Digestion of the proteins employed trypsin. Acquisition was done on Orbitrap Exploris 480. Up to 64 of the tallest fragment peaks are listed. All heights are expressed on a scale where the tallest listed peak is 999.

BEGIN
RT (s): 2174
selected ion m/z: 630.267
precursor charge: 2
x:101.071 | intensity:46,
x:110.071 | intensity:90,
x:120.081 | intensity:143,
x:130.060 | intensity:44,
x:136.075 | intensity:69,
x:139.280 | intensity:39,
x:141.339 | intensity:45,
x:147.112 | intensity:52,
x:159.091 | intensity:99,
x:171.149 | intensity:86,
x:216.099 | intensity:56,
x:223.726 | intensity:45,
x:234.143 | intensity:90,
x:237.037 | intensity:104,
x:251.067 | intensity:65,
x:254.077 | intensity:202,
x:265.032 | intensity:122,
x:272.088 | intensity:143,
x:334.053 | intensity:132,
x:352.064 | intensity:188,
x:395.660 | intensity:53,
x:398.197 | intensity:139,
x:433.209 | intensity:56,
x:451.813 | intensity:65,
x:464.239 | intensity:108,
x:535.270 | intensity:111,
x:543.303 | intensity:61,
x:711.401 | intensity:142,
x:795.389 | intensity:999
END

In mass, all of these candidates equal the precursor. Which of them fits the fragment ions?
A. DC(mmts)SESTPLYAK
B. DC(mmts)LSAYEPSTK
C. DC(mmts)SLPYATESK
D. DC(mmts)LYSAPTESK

DC(mmts)SLPYATESK, labeled C.

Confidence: 99%
Matched peaks: y1 147.112 | y2 234.143 | y4 464.239 | y5 535.270 | y7 795.389 | y7^2 398.197 | b2 265.032 | b3 352.064 | b3-H2O 334.053 | a2 237.037 | internal PYAT 433.209 | imm Y 136.075